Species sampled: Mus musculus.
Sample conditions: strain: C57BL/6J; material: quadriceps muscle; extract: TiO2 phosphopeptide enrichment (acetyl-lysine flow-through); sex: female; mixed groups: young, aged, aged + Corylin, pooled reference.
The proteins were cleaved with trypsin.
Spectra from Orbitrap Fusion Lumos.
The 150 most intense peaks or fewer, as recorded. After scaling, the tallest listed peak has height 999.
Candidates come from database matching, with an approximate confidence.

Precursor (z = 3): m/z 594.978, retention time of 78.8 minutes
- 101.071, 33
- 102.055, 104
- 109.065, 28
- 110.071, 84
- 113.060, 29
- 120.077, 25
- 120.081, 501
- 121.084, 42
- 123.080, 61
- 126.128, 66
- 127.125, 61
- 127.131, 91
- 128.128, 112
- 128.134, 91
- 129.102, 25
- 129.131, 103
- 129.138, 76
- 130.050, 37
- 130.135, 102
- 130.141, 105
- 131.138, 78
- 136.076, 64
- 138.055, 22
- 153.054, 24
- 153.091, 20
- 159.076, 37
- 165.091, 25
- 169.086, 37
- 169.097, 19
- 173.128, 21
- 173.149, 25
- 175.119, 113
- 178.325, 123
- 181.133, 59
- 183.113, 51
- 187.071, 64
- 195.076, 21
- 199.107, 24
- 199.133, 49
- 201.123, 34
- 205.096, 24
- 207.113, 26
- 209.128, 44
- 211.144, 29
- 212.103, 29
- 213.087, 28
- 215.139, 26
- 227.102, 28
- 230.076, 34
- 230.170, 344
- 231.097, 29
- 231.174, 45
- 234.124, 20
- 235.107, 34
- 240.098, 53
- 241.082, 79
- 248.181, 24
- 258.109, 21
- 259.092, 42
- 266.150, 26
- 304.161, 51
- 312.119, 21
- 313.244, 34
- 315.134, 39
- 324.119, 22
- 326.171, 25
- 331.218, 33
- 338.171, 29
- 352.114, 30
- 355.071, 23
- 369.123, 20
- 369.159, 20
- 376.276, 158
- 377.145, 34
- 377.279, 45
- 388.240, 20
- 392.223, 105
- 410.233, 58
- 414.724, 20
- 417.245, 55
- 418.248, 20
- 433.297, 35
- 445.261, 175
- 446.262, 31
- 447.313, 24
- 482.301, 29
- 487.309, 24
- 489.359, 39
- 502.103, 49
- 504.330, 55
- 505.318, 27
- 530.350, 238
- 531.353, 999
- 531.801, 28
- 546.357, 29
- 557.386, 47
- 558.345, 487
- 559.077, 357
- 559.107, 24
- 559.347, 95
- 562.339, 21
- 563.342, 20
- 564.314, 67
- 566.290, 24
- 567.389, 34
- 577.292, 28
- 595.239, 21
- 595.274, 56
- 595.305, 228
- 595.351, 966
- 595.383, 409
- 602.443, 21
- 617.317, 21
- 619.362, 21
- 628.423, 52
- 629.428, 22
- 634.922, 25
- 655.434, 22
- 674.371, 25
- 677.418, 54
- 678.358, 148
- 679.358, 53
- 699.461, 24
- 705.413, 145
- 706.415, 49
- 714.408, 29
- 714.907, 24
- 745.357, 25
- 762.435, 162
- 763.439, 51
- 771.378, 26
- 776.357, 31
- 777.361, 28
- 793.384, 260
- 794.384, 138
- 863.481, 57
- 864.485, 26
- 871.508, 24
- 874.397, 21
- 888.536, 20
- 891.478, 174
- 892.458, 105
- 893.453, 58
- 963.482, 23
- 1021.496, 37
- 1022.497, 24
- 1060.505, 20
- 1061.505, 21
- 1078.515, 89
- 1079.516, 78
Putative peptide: [+229.1629]-TGGLFGQ[+0.9840]VDNFLER
Match confidence: high
Modifications: a TMT 6/10/11-plex tag on the N-terminus and deamidation on Q7 | Matched intensity: 45% | Precursor neutral mass: 1781.912 Da
Peak labels:
imm(E): 102.055
imm(F): 120.081
imm(F) 13C: 121.084
reporter: 126.128
reporter: 127.125
reporter: 127.131
reporter: 128.128
reporter: 128.134
reporter: 129.131
reporter: 129.138
reporter: 130.135
reporter: 130.141
reporter: 131.138
y1: 175.119
y3++: 209.128
whole tag: 230.170
whole tag 13C: 231.174
y2: 304.161
b1: 331.218
internal DNF: 377.145
b2: 388.240
y3: 417.245
y3 13C: 418.248
b3: 445.261
b3 13C: 446.262
a4: 530.350
b4: 558.345
b4 13C: 559.347
y4: 564.314
a5: 677.418
y5: 678.358
y5 13C: 679.358
b5: 705.413
b5 13C: 706.415
b6: 762.435
b6 13C: 763.439
y6-NH3: 776.357
y6-NH3 13C: 777.361
y6: 793.384
y6 13C: 794.384
a7: 863.481
a7 13C: 864.485
b7: 891.478
y7: 892.458
y8: 1021.496
y8 13C: 1022.497
y9-H2O: 1060.505
y9-H2O 13C: 1061.505
y9: 1078.515
y9 13C: 1079.516